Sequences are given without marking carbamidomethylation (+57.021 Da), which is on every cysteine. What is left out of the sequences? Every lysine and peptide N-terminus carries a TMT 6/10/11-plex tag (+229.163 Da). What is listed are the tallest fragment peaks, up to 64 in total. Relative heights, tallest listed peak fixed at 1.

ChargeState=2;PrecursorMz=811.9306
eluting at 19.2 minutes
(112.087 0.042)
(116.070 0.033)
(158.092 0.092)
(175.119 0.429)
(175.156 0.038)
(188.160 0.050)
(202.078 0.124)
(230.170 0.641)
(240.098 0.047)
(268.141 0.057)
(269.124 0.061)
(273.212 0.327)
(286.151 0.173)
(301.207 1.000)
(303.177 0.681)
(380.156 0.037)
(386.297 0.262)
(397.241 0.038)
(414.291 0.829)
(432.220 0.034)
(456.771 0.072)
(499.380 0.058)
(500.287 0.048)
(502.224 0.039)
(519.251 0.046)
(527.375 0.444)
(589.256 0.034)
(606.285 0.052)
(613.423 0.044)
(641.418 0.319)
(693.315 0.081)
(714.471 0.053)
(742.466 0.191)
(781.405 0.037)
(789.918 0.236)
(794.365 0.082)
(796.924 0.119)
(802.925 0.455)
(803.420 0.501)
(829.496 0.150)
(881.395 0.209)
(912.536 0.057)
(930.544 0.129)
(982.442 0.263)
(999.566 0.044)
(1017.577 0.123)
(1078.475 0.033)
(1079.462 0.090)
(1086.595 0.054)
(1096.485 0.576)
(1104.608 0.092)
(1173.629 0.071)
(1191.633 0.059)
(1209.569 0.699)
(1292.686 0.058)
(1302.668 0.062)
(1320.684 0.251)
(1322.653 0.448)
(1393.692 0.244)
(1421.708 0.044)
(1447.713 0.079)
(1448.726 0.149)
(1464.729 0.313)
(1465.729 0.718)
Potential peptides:
* AILNTSTSSSEQR 99%
Calculated mass: 1621.8474 Da; Intensity explained: 80%; Source protein: T9SS C-terminal target domain-containing protein (EU348_22255, A0A411DTV6); Position in protein: 72-84; Precursor neutral mass: 1621.847 Da; Order not shown by the fragments: none
Peak annotations: 175.12 (y1), 303.18 (y2), 432.22 (y3), 519.25 (y4), 606.29 (y5), 693.32 (y6), 794.37 (y7), 881.40 (y8), 982.44 (y9), 1096.49 (y10), 1209.57 (y11), 1322.65 (y12), 301.21 (b1), 414.29 (b2), 527.38 (b3), 641.42 (b4), 742.47 (b5), 829.50 (b6), 930.54 (b7), 1017.58 (b8), 1104.61 (b9), 1191.63 (b10), 1320.68 (b11), 158.09 (y1-NH3), 286.15 (y2-NH3), 502.22 (y4-NH3), 589.26 (y5-NH3), 1078.48 (y10-H2O), 1079.46 (y10-NH3), 912.54 (b7-H2O), 999.57 (b8-H2O), 1086.60 (b9-H2O), 1173.63 (b10-H2O), 1302.67 (b11-H2O), 273.21 (a1), 386.30 (a2), 499.38 (a3), 613.42 (a4), 714.47 (a5), 1292.69 (a11), 802.93 (precursor-H2O 2+), 803.42 (precursor-NH3 2+), 112.09 (imm R-NH3), 230.17 (tag ion)

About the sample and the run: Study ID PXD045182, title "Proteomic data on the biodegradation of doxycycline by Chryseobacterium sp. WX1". The sample was taken from Chryseobacterium sp. P567. Sample conditions: strain: WX1; material: cells; time: 24 h; medium: doxycycline degradation medium. Digestion: trypsin. Spectra were recorded on Orbitrap Exploris 480 using HCD fragmentation.